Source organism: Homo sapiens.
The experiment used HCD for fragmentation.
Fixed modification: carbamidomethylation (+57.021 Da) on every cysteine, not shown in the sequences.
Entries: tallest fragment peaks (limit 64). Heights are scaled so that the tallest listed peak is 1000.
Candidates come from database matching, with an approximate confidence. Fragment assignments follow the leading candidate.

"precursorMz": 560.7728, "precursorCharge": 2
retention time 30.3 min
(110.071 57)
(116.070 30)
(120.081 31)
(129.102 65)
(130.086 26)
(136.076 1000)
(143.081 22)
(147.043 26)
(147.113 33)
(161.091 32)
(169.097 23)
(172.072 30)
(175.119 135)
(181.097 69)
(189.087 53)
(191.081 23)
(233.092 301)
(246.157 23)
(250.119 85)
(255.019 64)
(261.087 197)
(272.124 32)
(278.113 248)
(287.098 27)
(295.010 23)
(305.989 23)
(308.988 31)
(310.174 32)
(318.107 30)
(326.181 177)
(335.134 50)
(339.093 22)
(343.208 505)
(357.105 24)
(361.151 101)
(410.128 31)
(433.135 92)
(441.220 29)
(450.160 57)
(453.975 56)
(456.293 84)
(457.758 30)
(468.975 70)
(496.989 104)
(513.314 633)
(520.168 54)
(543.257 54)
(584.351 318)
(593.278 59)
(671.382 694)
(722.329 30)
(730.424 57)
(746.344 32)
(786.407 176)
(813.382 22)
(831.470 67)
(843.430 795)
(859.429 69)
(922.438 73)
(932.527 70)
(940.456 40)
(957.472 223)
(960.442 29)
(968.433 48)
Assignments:
| m/z | ion |
|---|---|
| 175.119 | y1 |
| 246.157 | y2 |
| 343.208 | y3 |
| 456.293 | y4 |
| 513.314 | y5 |
| 584.351 | y6 |
| 671.382 | y7 |
| 786.407 | y8 |
| 843.430 | y9 |
| 957.472 | y10 |
| 278.113 | b2 |
| 335.134 | b3 |
| 450.160 | b4 |
| 326.181 | y3-NH3 |
| 261.087 | b2-NH3 |
| 318.107 | b3-NH3 |
| 433.135 | b4-NH3 |
| 520.168 | b5-NH3 |
| 250.119 | a2 |
| 169.097 | int. PA |
| 172.072 | int. NG |
| 287.098 | int. NGD |
| 136.076 | imm. Y |
Best candidate: YNGDSAGLPAR, very strong, 99%
PTMs: none
Elemental formula: C47H73N15O17
Precursor error: +0.1 ppm
Protein's organism: Homo sapiens
Observed mass: 1119.531 Da